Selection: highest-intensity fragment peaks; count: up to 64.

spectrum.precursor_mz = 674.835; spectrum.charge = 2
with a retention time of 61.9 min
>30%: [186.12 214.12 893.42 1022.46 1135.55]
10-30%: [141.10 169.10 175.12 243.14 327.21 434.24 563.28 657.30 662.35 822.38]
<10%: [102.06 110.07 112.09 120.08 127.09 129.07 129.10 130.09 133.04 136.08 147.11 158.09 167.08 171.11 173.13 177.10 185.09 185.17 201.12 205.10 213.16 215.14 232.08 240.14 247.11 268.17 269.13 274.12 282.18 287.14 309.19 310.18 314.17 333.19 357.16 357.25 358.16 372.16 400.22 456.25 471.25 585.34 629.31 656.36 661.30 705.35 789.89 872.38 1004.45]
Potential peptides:
#1 NVIEAC[Carbamidomethyl]VQ[Deamidated]TGTR | 99%
Modifications: carbamidomethylation on C6 and deamidation on Q8 | Theoretical neutral mass: 1347.6453 Da | Backbone bonds with an ion: 9 of 11 | From protein: 3 beta-hydroxysteroid dehydrogenase type 7 (HSD3B7, Q9H2F3) | Protein's organism: Homo sapiens | Measured neutral mass: 1347.655 Da
Peak assignments:
| m/z | ion |
|---|---|
| 102.06 | immonium E |
| 112.09 | immonium R-NH3 |
| 133.04 | immonium C(cam) |
| 158.09 | y1-NH3 |
| 175.12 | y1 |
| 185.17 | internal-VI-CO |
| 186.12 | a2 |
| 213.16 | internal-VI |
| 214.12 | b2 |
| 215.14 | internal-IE-CO |
| 232.08 | internal-AC[Carbamidomethyl] |
| 243.14 | internal-IE |
| 309.19 | b3-H2O |
| 310.18 | b3-NH3 |
| 314.17 | internal-IEA |
| 327.21 | b3 |
| 333.19 | y3 |
| 434.24 | y4 |
| 456.25 | b4 |
| 563.28 | y5 |
| 662.35 | y6 |
| 822.38 | y7 |
| 893.42 | y8 |
| 1004.45 | y9-H2O |
| 1022.46 | y9 |
| 1135.55 | y10 |

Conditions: The sample comes from Homo sapiens. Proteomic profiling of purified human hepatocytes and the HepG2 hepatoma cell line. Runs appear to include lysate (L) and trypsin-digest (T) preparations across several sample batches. Recorded for this sample: method: Q Exactive, LC-MS/MS. Peptides were generated by digestion with trypsin. Fragmentation: HCD.